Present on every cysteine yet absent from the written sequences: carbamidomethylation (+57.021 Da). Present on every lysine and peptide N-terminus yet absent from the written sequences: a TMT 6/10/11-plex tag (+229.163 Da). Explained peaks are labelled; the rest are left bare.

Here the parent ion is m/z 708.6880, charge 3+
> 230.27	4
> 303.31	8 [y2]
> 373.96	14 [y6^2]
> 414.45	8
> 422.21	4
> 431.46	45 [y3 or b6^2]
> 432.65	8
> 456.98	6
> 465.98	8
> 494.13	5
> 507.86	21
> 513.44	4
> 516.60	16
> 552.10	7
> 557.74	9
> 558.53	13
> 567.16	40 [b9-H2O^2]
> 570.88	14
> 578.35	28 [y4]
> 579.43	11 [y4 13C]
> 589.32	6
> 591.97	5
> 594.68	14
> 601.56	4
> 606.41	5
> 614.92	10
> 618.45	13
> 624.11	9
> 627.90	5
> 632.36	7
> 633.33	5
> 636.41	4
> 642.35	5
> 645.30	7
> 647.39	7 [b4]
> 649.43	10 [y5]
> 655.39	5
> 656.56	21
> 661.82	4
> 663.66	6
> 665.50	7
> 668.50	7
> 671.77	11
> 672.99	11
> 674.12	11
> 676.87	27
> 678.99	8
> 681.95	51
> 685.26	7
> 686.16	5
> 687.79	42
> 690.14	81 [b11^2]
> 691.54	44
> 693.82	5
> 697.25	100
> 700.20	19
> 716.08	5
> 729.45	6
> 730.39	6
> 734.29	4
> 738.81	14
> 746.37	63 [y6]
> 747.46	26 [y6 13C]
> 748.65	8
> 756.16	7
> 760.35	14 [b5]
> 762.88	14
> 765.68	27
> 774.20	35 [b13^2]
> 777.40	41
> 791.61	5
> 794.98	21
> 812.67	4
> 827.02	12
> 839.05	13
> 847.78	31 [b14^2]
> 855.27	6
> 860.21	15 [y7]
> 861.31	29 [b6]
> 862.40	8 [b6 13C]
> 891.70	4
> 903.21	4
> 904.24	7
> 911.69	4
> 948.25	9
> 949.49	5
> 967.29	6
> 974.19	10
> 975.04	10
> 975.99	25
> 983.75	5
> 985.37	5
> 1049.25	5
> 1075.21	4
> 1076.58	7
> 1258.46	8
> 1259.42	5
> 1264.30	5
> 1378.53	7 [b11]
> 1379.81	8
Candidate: SQSDLTSTTNNPAFQQR, probability 0.99
Calculated monoisotopic mass: 2123.0446 Da
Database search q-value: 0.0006
Organism: Homo sapiens

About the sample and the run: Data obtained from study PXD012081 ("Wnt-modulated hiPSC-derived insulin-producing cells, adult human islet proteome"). Sample from Homo sapiens. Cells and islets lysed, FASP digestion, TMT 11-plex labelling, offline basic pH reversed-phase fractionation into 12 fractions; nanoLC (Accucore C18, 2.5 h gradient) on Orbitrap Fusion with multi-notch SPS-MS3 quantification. Sample conditions: run type: fraction series; material: hiPSC-derived pancreatic endocrine cells and adult pancreatic islets (mixed in TMT pool); extract: basic pH reversed-phase peptide fraction. The digest was prepared with trypsin. The fragmentation method was CID, and the measurements were made on Orbitrap Fusion. MS2 resolution: low (0.5 m/z tolerance).